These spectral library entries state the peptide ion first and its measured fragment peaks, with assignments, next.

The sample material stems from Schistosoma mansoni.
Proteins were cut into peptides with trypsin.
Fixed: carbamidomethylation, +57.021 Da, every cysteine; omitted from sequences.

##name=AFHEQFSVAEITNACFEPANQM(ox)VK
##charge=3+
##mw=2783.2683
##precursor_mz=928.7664
peak 803.409 100 = y7
peak 1146.520 80 = b10
peak 739.410 57 = y7-CH4SO
peak 1017.480 31 = b9
peak 1079.519 27 = y9
peak 946.442 24 = b8
peak 932.454 23 = y8
peak 760.342 19 = b6
peak 1259.601 17 = b11
peak 1570.349 17
peak 1175.555 17 = y10-CH4SO
peak 1015.521 15 = y9-CH4SO
peak 1360.626 14 = y12-CH4SO
peak 847.371 13 = b7
peak 613.273 12 = b5
peak 1239.543 12 = y10
peak 392.556 10
peak 829.362 9 = b7-H2O
peak 485.215 8 = b4
peak 216.098 8 = internal-TN
peak 201.087 7 = internal-AE
peak 437.149 7 = internal-CFE
peak 1570.089 7
peak 635.320 7 = y5
peak 287.135 7 = internal-TNA
peak 1310.581 7 = y11
peak 356.173 7 = b3
peak 914.440 7 = y8-H2O
peak 393.216 6 = y3
peak 1240.563 6
peak 261.160 6
peak 608.271 6
peak 283.141 6 = internal-PAN
peak 1193.552 6
peak 280.111 5 = internal-CF-CO
peak 232.075 5 = internal-AC
peak 918.449 5 = a8
peak 516.315 4
peak 850.438 4
peak 868.458 4 = y8-CH4SO
peak 722.381 3
peak 1144.665 3
peak 571.321 3 = y5-CH4SO
peak 308.106 3 = internal-CF
peak 1525.679 3 = y13
peak 401.288 3
peak 1342.636 3 = b12-H2O
peak 411.198 3 = internal-PANQ
peak 1247.589 3
peak 233.165 3
peak 248.161 3
peak 494.233 3
peak 1545.723 3 = b14
peak 1343.599 3
peak 558.236 2 = internal-PANQM(ox)
peak 849.405 2
peak 197.129 2
peak 1128.511 2 = b10-H2O
peak 781.363 2
peak 903.519 2
peak 1158.520 2
peak 240.097 2
peak 786.382 2 = y7-NH3
peak 1023.442 2
Match probability: 99%